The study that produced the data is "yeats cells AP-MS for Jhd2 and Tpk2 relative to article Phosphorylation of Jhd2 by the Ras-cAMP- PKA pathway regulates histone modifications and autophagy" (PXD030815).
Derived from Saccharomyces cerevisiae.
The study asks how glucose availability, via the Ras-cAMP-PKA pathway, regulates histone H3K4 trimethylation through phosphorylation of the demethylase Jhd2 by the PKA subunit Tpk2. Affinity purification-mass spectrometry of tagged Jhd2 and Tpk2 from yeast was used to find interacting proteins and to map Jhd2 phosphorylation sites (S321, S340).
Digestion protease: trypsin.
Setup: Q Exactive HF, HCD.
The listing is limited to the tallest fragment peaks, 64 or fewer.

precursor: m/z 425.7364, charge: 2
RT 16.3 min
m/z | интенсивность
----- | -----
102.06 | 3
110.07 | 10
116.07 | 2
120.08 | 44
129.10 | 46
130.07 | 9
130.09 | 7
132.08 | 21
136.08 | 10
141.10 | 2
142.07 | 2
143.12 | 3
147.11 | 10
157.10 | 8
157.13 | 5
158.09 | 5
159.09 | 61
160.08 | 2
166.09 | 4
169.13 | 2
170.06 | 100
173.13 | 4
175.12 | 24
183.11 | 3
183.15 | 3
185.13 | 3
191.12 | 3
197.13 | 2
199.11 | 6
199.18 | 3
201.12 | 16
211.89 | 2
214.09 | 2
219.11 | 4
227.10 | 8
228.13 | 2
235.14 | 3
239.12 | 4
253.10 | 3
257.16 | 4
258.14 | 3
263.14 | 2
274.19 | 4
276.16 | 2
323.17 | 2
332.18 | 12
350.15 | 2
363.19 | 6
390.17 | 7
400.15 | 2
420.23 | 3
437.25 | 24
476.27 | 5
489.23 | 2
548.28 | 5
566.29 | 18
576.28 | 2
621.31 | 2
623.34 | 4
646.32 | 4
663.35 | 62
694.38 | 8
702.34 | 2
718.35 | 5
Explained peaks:
  102.06 immonium E
  120.08 immonium F
  129.10 a2
  130.09 y1-NH3
  147.11 y1
  157.10 b2
  228.13 b3
  258.14 y2-H2O
  276.16 y2
  363.19 y3
  476.27 y4
  623.34 y5
  694.38 y6
Peptide call: GVAFLSEK
Reliability: 90%
Formula: C39H63N9O12
Share of listed intensity explained: 23%
Bonds covered: 6 of 7
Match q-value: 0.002
Protein's organism: Saccharomyces cerevisiae
Observed mass: 849.458 Da
Specificity: one end was not made by the enzyme
Order taken from the database: G1-V2